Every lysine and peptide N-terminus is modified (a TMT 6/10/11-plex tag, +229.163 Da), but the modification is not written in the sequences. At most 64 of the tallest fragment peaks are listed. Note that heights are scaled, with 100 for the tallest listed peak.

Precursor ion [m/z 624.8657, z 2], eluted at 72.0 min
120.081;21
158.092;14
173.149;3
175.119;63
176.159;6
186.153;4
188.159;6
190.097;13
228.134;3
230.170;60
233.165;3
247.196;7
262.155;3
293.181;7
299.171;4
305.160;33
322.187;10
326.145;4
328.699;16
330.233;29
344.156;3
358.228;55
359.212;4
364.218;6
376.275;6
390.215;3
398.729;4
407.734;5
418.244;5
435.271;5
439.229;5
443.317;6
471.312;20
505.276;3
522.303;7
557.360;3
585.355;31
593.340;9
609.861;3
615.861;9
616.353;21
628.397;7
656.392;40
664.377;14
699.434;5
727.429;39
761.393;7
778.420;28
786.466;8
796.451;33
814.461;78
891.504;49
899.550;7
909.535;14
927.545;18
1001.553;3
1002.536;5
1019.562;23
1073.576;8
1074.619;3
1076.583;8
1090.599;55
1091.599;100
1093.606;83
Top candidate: QLNAASIFR (confidence 0.99)
PTMs: only the fixed ones; Molecular formula: C53[13C]4H94N15[15N]O15; Error: -1.7 ppm; Cleavages seen: 8 of 8; Protein match: LD37516p (Dmel\CG11771, Q9VC06); Precursor neutral mass: 1247.717 Da
Peak annotations: [(175.119, "y1"), (322.187, "y2"), (435.271, "y3"), (522.303, "y4"), (593.340, "y5"), (664.377, "y6"), (778.420, "y7"), (891.504, "y8"), (358.228, "b1"), (471.312, "b2"), (585.355, "b3"), (656.392, "b4"), (727.429, "b5"), (814.461, "b6"), (927.545, "b7"), (1074.619, "b8"), (158.092, "y1-NH3"), (305.160, "y2-NH3"), (418.244, "y3-NH3"), (505.276, "y4-NH3"), (761.393, "y7-NH3"), (796.451, "b6-H2O"), (909.535, "b7-H2O"), (330.233, "a1"), (443.317, "a2"), (557.360, "a3"), (628.397, "a4"), (699.434, "a5"), (786.466, "a6"), (899.550, "a7"), (615.861, "precursor-H2O++"), (616.353, "precursor-NH3++"), (228.134, "internal LN"), (299.171, "internal LNA"), (344.156, "internal NAAS"), (120.081, "immonium F"), (230.170, "tag ion")]

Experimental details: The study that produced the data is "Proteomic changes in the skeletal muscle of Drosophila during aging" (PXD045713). The sample comes from Drosophila melanogaster. Thoraces (50 per sample) homogenised in 8 M urea, LysC/trypsin digestion, TMT 10-plex labelling, pooled, basic pH reverse-phase fractionation, acidic pH C18 nanoLC-MS/MS on Orbitrap Fusion, data-dependent HCD. The protease here was trypsin. Peptides were fragmented with HCD and the spectra were recorded on Orbitrap Fusion.